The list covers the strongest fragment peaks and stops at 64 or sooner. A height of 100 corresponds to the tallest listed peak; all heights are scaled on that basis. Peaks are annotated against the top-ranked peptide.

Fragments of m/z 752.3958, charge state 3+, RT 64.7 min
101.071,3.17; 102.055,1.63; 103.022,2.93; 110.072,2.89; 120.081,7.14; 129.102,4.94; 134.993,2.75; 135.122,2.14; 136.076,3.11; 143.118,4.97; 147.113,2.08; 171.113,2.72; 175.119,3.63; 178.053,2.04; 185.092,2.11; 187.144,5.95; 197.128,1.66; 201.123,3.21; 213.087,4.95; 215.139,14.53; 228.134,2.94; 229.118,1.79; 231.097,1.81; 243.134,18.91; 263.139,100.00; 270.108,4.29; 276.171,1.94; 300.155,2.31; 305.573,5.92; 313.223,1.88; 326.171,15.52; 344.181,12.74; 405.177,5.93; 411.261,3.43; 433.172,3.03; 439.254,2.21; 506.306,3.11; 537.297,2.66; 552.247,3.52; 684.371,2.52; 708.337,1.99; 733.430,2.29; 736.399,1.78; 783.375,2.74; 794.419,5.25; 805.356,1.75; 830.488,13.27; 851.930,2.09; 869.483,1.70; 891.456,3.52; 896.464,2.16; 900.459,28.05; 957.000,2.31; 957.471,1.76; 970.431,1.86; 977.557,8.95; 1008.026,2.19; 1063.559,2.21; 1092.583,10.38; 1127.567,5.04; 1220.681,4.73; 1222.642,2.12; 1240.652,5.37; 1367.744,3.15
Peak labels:
175.119 y1
506.306 y4
733.430 y6
830.488 y7
977.557 y8
1092.583 y9
1220.681 y10
1367.744 y11
684.371 y11(2+)
794.419 y13(2+)
243.134 b2
344.181 b3
891.456 y15-NH3(2+)
326.171 b3-H2O
439.254 b4-H2O
215.139 a2
102.055 E immonium
120.081 F immonium
136.076 Y immonium
Interpretation: IETIPNGYFKDFPNLAFIR
Reliability: 90%
Modified residues: none | Molecular formula: C108H159N25O28 | Monoisotopic mass: 2254.1786 Da | Intensity explained: 35% | Cleavages seen: 11 of 18 | Neutral mass: 2254.166 Da | Order not fixed by the main ion series: I1-E2, I4-N6, G7-Y8, N14-L15, A16-I18

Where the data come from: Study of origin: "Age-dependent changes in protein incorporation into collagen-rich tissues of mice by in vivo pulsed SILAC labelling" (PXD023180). The sample under study is from Mus musculus. Recorded for this sample: treatment: pulsed SILAC heavy lysine diet. Proteolytic enzyme: trypsin. Fragmented using HCD.